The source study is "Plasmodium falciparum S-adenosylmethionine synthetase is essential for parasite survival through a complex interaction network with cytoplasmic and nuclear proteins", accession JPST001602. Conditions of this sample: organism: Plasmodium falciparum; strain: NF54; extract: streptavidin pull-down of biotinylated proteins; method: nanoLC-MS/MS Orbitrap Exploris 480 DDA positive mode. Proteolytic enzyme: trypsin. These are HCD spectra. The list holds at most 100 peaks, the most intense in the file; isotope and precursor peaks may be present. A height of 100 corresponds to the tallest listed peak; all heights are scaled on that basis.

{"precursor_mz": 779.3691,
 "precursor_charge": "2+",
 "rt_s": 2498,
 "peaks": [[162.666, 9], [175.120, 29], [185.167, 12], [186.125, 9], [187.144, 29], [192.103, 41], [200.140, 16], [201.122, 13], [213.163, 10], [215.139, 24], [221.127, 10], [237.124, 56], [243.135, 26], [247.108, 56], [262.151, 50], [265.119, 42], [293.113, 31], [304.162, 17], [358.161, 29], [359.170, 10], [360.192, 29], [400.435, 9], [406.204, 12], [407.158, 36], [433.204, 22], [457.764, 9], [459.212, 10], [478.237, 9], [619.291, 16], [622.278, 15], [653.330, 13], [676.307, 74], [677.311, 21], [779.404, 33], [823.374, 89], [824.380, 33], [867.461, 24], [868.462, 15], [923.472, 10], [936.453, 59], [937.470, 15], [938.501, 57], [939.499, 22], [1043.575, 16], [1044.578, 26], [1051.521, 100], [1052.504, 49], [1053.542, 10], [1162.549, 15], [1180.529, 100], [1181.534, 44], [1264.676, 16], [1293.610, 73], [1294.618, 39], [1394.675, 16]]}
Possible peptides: {"YTLEDLFGWEER": 0.99}
Mods: none | Molecular formula: C72H100N16O23 | Mass error: +5.7 ppm | Bond coverage: 10 of 11 | Neutral mass: 1556.724 Da | Order taken from the database: E4-D5
Marked peaks:
- y1, 175.120
- int TL-28, 187.144
- int TL, 215.139
- a2, 237.124
- int LE, 243.135
- b2-18, 247.108
- b2, 265.119
- y2, 304.162
- int LED, 358.161
- b3-18, 360.192
- y3, 433.204
- int TLED, 459.212
- y4, 619.291
- b5, 622.278
- y5, 676.307
- y5+i, 677.311
- y6, 823.374
- y6+i, 824.380
- y7, 936.453
- y9, 1180.529
- y9+i, 1181.534
- y10, 1293.610
- y10+i, 1294.618
- y11, 1394.675